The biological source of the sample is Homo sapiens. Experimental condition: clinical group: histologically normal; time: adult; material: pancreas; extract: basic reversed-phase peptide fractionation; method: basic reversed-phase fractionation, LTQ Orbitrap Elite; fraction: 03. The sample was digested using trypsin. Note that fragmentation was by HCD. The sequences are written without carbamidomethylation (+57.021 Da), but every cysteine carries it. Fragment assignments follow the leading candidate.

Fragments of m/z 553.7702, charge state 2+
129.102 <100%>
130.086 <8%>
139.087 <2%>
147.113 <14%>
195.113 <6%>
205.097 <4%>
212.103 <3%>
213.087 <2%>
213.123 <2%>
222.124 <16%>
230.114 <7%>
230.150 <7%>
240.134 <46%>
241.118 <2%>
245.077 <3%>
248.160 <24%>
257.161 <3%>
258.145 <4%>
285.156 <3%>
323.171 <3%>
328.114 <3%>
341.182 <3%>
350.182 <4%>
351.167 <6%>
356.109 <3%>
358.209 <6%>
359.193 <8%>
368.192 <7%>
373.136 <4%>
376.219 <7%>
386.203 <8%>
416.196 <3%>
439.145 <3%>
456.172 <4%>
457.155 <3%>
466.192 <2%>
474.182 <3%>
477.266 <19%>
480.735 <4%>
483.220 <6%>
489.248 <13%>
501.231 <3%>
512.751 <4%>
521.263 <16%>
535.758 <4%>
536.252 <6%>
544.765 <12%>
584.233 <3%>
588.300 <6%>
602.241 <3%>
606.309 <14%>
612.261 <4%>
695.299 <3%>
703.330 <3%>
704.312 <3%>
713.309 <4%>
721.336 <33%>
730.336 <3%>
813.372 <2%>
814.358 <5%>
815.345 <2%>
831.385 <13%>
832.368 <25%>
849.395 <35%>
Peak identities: [(147.113, "y1"), (248.160, "y2"), (376.219, "y3"), (477.266, "y4"), (606.309, "y5"), (721.336, "y6"), (849.395, "y7"), (489.248, "y8^2+"), (258.145, "b2"), (386.203, "b3"), (501.231, "b4"), (129.102, "y1-H2O"), (130.086, "y1-NH3"), (359.193, "y3-NH3"), (588.300, "y5-H2O"), (703.330, "y6-H2O"), (704.312, "y6-NH3"), (831.385, "y7-H2O"), (832.368, "y7-NH3"), (416.196, "y7-H2O^2+"), (480.735, "y8-NH3^2+"), (240.134, "b2-H2O"), (241.118, "b2-NH3"), (368.192, "b3-H2O"), (483.220, "b4-H2O"), (612.261, "b5-H2O"), (713.309, "b6-H2O"), (230.150, "a2"), (358.209, "a3"), (544.765, "parent-H2O^2+"), (212.103, "int(TQ-H2O)"), (230.114, "int(TQ)"), (245.077, "int(DE)"), (257.161, "int(KQ)"), (373.136, "int(QDE)"), (474.182, "int(QDET)")]
Best hit: EKQDETQTK
Confidence in the match: 0.99
Mods: none
Calculated monoisotopic mass: 1105.5251 Da
Protein match: Catenin alpha-1 (CTNNA1, P35221)
Position in protein: 873-881
Order taken from the database: none